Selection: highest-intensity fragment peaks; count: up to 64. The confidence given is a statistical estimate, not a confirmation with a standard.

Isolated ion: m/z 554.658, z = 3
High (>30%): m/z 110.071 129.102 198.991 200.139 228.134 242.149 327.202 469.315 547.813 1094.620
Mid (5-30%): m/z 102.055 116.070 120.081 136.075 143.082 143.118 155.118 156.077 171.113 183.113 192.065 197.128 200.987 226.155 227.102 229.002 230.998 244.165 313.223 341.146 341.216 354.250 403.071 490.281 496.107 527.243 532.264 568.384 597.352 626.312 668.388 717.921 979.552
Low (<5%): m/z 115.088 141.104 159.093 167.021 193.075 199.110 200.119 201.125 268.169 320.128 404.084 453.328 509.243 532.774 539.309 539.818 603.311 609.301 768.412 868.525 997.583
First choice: NLVAAVPENSVVPKKP
Posterior probability: 99%
Modified residues: none
Formula: C75H128N20O22
Calculated mass: 1660.9512 Da
Share of listed intensity explained: 63%
Backbone bonds with an ion: 10 of 15
From protein: Uncharacterized protein LOC103515738 isoform X1 (LOC103515738, A0A1S3DC18)
Location: 88-103
Taxon: Diaphorina citri
Observed mass: 1660.952 Da
Order taken from the database: N1-L2, N9-V11, P13-K14
Fragment annotation: 116.07 -> y1 +P, 244.17 -> y2 +K, 469.32 -> y4 +PK, 568.38 -> y5 +V, 868.53 -> y8 +NSV, 997.58 -> y9 +E, 1094.62 -> y10 +P, 547.81 -> y10²⁺, 597.35 -> y11²⁺ +V, 668.39 -> y13²⁺ +AA, 717.92 -> y14²⁺ +V, 228.13 -> b2 +NL, 327.20 -> b3 +V, 226.16 -> y2-H2O, 354.25 -> y3-H2O, 979.55 -> y9-H2O, 490.28 -> y9-H2O²⁺, 539.31 -> y10-NH3²⁺, 200.14 -> a2, 115.09 -> int AA-CO, 143.08 -> int AA, 143.12 -> int VA-CO, 171.11 -> int VA, 197.13 -> int VP, 199.11 -> int PE-CO, 227.10 -> int PE, 242.15 -> int VAA, 341.15 -> int PEN, 341.22 -> int VAAV, 527.24 -> int PENSV, 626.31 -> int PENSVV, 102.06 -> imm. E

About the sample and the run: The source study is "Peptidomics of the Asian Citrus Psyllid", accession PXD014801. The sample was prepared from Diaphorina citri. Enzyme field: none; sample not digested. The mass spectrometer used for acquisition was Orbitrap Fusion Lumos.